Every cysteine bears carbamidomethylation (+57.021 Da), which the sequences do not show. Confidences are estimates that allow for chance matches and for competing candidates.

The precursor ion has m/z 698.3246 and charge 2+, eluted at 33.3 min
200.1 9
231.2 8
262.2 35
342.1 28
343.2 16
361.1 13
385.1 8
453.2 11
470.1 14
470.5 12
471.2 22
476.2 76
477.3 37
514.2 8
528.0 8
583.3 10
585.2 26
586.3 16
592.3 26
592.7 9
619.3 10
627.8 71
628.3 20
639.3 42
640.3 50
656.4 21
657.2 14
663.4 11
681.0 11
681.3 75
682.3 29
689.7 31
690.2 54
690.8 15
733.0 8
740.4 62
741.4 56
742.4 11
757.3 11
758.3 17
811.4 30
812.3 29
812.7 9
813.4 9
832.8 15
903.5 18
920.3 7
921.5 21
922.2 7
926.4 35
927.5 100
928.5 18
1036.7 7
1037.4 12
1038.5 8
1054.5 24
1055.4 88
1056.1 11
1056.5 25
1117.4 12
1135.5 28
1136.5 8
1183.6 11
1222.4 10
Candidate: AAAQQDATYDVSR (confidence 0.99)
Formula: C57H90N18O23
Monoisotopic mass: 1394.6426 Da
Mass error: -5.7 ppm
Cleavages seen: 9 of 12
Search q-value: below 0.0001
From protein: Sec1-like protein (AB1Y20_000015, A0AB34K790)
Location: 530-542
Taxon: Prymnesium parvum
Neutral mass: 1394.635 Da
Residues the ladder does not order: A3-Q4, S12-R13
Fragment ions: {"262.2": "y2", "342.1": "b4", "361.1": "y3", "453.2": "b5-NH3", "470.1": "b5", "476.2": "y4", "528.0": "y9²⁺", "585.2": "b6", "627.8": "y11²⁺", "628.3": "a7", "639.3": "y5", "656.4": "b7", "689.7": "p-H2O²⁺", "690.2": "p-NH3²⁺", "740.4": "y6", "757.3": "b8", "811.4": "y7", "903.5": "b9-NH3", "920.3": "b9", "926.4": "y8", "1037.4": "y9-NH3", "1038.5": "y9-NH3 M+1", "1054.5": "y9", "1117.4": "b11-NH3"}

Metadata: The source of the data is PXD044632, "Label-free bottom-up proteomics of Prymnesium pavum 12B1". Origin (species): Prymnesium parvum. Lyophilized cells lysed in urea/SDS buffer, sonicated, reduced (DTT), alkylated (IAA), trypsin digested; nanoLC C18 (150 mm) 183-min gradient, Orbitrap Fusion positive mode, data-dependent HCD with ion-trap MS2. Experimental condition: strain: 12B1; material: lyophilized cell pellet; extract: tryptic peptides (urea/SDS lysate). Proteolysis was carried out with trypsin. Tandem mass spectra were obtained on Orbitrap Fusion by means of CID fragmentation. Fragment m/z values are accurate only to about 0.5.